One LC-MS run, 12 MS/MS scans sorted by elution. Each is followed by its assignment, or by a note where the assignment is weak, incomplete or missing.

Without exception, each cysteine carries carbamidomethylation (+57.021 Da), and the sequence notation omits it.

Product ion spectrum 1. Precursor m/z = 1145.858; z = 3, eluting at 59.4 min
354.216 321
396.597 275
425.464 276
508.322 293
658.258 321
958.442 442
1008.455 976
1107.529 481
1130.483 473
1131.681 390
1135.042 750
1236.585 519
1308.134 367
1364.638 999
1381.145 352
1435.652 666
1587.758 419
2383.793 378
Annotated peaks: 1008.455 -> y10, 1107.529 -> y11 +V, 1236.585 -> y12 +E, 1364.638 -> y14 +GA, 1435.652 -> y15 +A, 958.442 -> y21++, 1135.042 -> y24++ +PQK, 1308.134 -> y28++, 658.258 -> b7-H2O, 354.216 -> int(PQK)
Shortlist:
1. ADLSSSN(+0.98)GSTSSAPQKGGAGTHAGAEVESTSASAAER isolated at M+1, 0.60
Precursor neutral mass: 3434.552 Da (M+1 peak)

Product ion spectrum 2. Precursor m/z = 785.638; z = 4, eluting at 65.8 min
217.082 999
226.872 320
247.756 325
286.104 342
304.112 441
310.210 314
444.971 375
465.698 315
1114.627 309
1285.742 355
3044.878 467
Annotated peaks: 217.082 -> b2 +SE, 304.112 -> b3 +S, 286.104 -> b3-H2O
Shortlist:
1. SESEDVTDQPAATHIRVEARQPQWTMR isolated at M+1, 0.25
Precursor neutral mass: 3138.523 Da (M+1 peak)

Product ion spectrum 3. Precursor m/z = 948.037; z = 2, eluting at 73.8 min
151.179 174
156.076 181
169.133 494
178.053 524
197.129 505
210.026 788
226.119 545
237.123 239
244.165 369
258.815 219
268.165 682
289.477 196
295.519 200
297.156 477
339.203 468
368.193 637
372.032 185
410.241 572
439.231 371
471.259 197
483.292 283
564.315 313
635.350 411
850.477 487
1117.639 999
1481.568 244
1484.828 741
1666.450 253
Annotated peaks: 244.165 -> y2 +PK, 483.292 -> y5 +PAA, 850.477 -> y9, 1117.639 -> y12 +PVA, 1484.828 -> y16, 339.203 -> b4, 410.241 -> b5 +A, 635.350 -> b7 +PQ, 268.165 -> int(APV), 297.156 -> int(APQ), 368.193 -> int(APQA), 564.315 -> int(PVAPQA)
Shortlist:
1. AAPVAPQAAPVAPQAAPAAPK isolated at M+1, 0.90
Formula: C86H140N24O24
Monoisotopic mass: 1893.0472 Da
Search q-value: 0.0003
Protein's organism: Leishmania tarentolae
Precursor neutral mass: 1894.059 Da (M+1 peak)

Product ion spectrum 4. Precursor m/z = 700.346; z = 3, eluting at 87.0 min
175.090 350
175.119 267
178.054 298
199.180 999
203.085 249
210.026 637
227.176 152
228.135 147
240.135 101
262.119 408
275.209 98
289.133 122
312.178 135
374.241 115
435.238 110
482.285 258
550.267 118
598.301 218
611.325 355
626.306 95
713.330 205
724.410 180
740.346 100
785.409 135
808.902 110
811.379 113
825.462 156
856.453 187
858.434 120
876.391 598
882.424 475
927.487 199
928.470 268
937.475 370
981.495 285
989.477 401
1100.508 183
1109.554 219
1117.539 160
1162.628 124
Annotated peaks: 275.209 -> y2 +KK, 435.238 -> y3 +C, 598.301 -> y4 +Y, 713.330 -> y5 +D, 876.391 -> y6 +Y, 989.477 -> y7 +I, 1117.539 -> y8 +Q, 262.119 -> b2 +FN, 626.306 -> b5 +VQH, 740.346 -> b6 +N, 811.379 -> b7 +A, 882.424 -> b8 +A, 981.495 -> b9 +V, 1109.554 -> b10 +Q, 1100.508 -> y8-NH3, 550.267 -> y8-H2O++
Shortlist:
1. FNVQHNAAVQIYDYCKK isolated at M+1, 0.99
Formula: C94H140N26O27S
Monoisotopic mass: 2097.0102 Da
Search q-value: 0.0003
Protein's organism: Leishmania tarentolae
Precursor neutral mass: 2098.016 Da (M+1 peak)

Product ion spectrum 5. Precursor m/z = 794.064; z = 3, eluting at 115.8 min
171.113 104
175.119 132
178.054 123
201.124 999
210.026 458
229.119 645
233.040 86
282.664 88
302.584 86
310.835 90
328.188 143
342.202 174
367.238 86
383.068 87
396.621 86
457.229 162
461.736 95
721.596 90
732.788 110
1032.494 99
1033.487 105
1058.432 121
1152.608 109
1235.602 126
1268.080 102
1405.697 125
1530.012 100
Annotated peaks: 1235.602 -> y11, 1405.697 -> y13 +GI, 229.119 -> b2 +DI, 342.202 -> b3 +L, 457.229 -> b4 +D, 201.124 -> a2, 171.113 -> int(GI), 328.188 -> int(LDV)
Shortlist:
1. DILDVYPASGIACEKETAEAVK isolated at M+1, 0.60
Precursor neutral mass: 2379.170 Da (M+1 peak)

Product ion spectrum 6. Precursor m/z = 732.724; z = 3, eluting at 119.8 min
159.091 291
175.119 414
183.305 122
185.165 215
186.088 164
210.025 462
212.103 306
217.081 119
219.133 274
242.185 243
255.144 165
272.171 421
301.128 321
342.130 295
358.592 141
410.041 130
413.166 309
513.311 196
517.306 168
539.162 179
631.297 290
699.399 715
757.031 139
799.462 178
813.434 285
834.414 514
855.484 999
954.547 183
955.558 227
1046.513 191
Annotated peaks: 175.119 -> y1 +R, 272.171 -> y2 +P, 513.311 -> y4 +QL, 699.399 -> y5 +W, 855.484 -> y7 +GV, 954.547 -> y8 +V, 813.434 -> b7, 255.144 -> y2-NH3, 185.165 -> a2, 212.103 -> int(PN), 217.081 -> int(SE), 242.185 -> int(LK), 159.091 -> imm. W, 955.558 -> y8 isotope
Shortlist:
1. VLKEDIDPNSEVGVWQLPR isolated at M+2, 0.90
Formula: C98H156N26O31
Monoisotopic mass: 2193.1430 Da
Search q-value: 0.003
Protein's organism: Leishmania tarentolae
Precursor neutral mass: 2195.150 Da (M+2 peak)

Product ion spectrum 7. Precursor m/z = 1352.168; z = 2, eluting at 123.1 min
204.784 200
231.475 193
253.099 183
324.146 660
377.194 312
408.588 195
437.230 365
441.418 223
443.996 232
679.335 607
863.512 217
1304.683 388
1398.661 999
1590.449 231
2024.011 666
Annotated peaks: 377.194 -> y3 +MAR, 1398.661 -> y12, 2024.011 -> y19, 324.146 -> b2 +WH, 437.230 -> b3 +L, 679.335 -> b5 +NQ, 1304.683 -> b12
Shortlist:
1. WHLNQPGSATVLPWHSLNTADMAR isolated at M+1, 0.60
Precursor neutral mass: 2702.321 Da (M+1 peak)

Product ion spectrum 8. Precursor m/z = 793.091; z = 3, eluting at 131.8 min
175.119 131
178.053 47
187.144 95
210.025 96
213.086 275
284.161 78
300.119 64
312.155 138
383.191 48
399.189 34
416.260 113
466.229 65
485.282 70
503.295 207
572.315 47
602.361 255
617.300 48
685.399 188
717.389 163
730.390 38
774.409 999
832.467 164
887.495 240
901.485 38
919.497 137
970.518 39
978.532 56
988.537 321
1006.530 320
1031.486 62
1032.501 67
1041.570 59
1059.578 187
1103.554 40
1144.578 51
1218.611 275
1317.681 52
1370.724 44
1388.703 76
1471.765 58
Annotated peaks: 175.119 -> y1 +R, 416.260 -> y4 +GAI, 503.295 -> y5 +S, 602.361 -> y6 +V, 717.389 -> y7 +D, 774.409 -> y8 +G, 887.495 -> y9 +L, 988.537 -> y10 +T, 1059.578 -> y11 +A, 1370.724 -> y14 +PDV, 485.282 -> b4, 572.315 -> b5 +S, 685.399 -> b6 +L, 832.467 -> b7 +F, 919.497 -> b8 +S, 1006.530 -> b9 +S, 1218.611 -> b11 +PD, 1317.681 -> b12 +V, 1388.703 -> b13 +A, 1041.570 -> y11-H2O, 901.485 -> b8-H2O, 1471.765 -> b14-H2O, 978.532 -> a9, 213.086 -> int(PD), 300.119 -> int(SPD), 312.155 -> int(PDV), 383.191 -> int(PDVA), 399.189 -> int(SPDV)
Shortlist:
1. SRLQSLFSSPDVATLGDVSGAIR isolated at M+1, 0.99
Formula: C102H170N30O35
Monoisotopic mass: 2375.2445 Da
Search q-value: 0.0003
Protein's organism: Leishmania tarentolae
Precursor neutral mass: 2376.251 Da (M+1 peak)

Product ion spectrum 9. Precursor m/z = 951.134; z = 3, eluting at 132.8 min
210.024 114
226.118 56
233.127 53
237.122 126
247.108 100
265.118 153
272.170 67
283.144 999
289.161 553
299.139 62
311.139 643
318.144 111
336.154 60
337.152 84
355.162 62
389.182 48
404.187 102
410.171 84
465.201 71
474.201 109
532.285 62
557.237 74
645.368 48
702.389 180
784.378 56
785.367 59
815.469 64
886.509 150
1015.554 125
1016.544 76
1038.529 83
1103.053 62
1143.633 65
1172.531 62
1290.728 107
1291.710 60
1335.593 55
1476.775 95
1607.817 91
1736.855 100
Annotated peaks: 289.161 -> y2 +NR, 404.187 -> y3 +D, 532.285 -> y4 +K, 645.368 -> y5 +L, 702.389 -> y6 +G, 815.469 -> y7 +L, 886.509 -> y8 +A, 1015.554 -> y9 +E, 1143.633 -> y10 +K, 1290.728 -> y11 +F, 1476.775 -> y13 +GE, 1607.817 -> y14 +M, 1736.855 -> y15 +E, 311.139 -> b2 +FY, 474.201 -> b3 +Y, 557.237 -> b4-H2O, 283.144 -> a2, 226.118 -> int(GPA), 237.122 -> int(YT-CO), 247.108 -> int(YT-H2O), 265.118 -> int(YT), 318.144 -> int(YTA-H2O), 336.154 -> int(YTA), 355.162 -> int(AEGP)
Shortlist:
1. FYYTAEGPALEMGEFKEALGLKDNR isolated at M+2, 0.99
Formula: C129H193N31O40S
Monoisotopic mass: 2848.3742 Da
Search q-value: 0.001
Protein's organism: Leishmania tarentolae
Precursor neutral mass: 2850.380 Da (M+2 peak)

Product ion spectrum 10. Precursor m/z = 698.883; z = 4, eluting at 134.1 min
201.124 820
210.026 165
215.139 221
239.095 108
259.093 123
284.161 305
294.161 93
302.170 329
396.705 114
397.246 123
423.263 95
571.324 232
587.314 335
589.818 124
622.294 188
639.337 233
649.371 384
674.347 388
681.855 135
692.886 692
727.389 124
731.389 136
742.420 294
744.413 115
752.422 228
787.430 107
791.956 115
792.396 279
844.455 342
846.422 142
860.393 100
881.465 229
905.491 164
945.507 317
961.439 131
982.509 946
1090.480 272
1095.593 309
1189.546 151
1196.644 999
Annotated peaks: 587.314 -> y5, 294.161 -> y5++, 674.347 -> y6 +S, 787.430 -> y7 +I, 844.455 -> y8 +G, 945.507 -> y9 +T, 681.855 -> b12++, 731.389 -> b13++ +V
Shortlist:
1. AEEHKQILGDLQVVATITGISPESVR isolated at M+2, 0.90
Formula: C121H204N34O41
Monoisotopic mass: 2789.4923 Da
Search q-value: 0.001
Protein's organism: Leishmania tarentolae
Precursor neutral mass: 2791.503 Da (M+2 peak)

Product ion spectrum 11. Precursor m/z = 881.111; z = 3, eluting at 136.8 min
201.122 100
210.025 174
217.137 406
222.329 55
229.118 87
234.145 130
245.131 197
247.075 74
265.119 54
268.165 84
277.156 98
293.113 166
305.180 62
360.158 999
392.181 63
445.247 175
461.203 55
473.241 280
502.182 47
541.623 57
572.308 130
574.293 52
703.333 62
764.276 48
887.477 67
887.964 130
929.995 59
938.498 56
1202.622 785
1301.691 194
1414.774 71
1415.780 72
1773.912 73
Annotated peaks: 234.145 -> y2 +SK, 305.180 -> y3 +A, 1202.622 -> y11, 1301.691 -> y12 +V, 1414.774 -> y13 +I, 1773.912 -> y16 +PFD, 887.477 -> y16++, 245.131 -> b2 +LM, 360.158 -> b3 +D, 473.241 -> b4 +L, 217.137 -> a2, 445.247 -> a4, 201.122 -> int(DL-CO), 229.118 -> int(DL), 247.075 -> int(MD), 265.119 -> int(YE-CO), 277.156 -> int(LY), 293.113 -> int(YE), 392.181 -> int(DLY), 461.203 -> int(TPFD), 572.308 -> int(PFDIV), 1415.780 -> y13 isotope
Shortlist:
1. LMDLYETPFDIVPVGVRMEEASK isolated at M+2, 0.90
Formula: C118H187N27O37S2
Monoisotopic mass: 2638.3023 Da
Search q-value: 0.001
Protein's organism: Leishmania tarentolae
Precursor neutral mass: 2640.311 Da (M+2 peak)

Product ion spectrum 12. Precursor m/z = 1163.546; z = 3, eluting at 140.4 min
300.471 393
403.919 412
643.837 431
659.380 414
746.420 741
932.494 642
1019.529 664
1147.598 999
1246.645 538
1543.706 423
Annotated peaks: 659.380 -> y6, 746.420 -> y7 +S, 932.494 -> y8 +W, 1019.529 -> y9 +S, 1147.598 -> y10 +Q, 1246.645 -> y11 +V
Shortlist:
1. ETNTEMTNIENASKTDMMSLVQSWSAQLATR isolated at M+1, 0.60
Precursor neutral mass: 3487.616 Da (M+1 peak)

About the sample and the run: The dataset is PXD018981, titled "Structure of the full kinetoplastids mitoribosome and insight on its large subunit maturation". Organisms in this study: Leishmania tarentolae and Trypanosoma cruzi cruzi. The proteins underwent trypsin digestion. The instrument was Q Exactive, and the fragmentation method was HCD.